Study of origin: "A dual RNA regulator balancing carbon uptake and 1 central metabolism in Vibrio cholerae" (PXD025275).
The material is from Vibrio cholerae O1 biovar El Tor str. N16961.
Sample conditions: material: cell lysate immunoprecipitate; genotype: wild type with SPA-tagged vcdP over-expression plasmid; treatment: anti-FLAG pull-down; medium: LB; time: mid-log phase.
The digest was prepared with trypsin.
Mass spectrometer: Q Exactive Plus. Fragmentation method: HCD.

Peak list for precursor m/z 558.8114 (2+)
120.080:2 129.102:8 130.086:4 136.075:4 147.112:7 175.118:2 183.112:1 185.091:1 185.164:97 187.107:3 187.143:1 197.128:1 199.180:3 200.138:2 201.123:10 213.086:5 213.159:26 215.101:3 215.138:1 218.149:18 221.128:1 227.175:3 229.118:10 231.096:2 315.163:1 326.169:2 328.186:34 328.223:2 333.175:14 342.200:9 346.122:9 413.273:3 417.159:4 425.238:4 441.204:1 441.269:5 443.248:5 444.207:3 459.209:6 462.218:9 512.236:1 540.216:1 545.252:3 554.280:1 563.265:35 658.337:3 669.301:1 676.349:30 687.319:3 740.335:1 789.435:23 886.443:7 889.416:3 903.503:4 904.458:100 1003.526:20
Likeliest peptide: IVDLLTEDAK - 99%
Mods: none; Formula: C49H85N11O18; Theoretical neutral mass: 1115.6074 Da; Explained intensity: 94%; Cleavages seen: 9 of 9; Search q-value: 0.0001; Protein: Adenylosuccinate synthetase (purA, Q9KNX8); Species: Vibrio cholerae; Precursor neutral mass: 1115.608 Da; Order taken from the database: none
Fragment annotation: 129.102 is y1-H2O, 130.086 is y1-NH3, 147.112 is y1, 185.164 is a2, 187.107 is internal VD-CO, 187.143 is internal LT-CO, 197.128 is internal LT-H2O, 199.180 is internal LL-CO, 200.138 is y2-H2O, 201.123 is y2-NH3, 213.086 is internal TE-H2O, 213.159 is b2, 215.101 is internal VD, 215.138 is internal LT, 218.149 is y2, 227.175 is internal LL, 229.118 is internal DL, 231.096 is internal TE, 315.163 is y3-H2O, 328.186 is b3, 328.223 is internal LLT, 333.175 is y3, 342.200 is internal DLL, 346.122 is internal TED, 413.273 is a4, 417.159 is internal TEDA, 441.269 is b4, 443.248 is internal DLLT, 444.207 is y4-H2O, 459.209 is internal LTED, 462.218 is y4, 545.252 is y5-H2O, 563.265 is y5, 658.337 is y6-H2O, 676.349 is y6, 789.435 is y7, 886.443 is y8-H2O, 904.458 is y8, 1003.526 is y9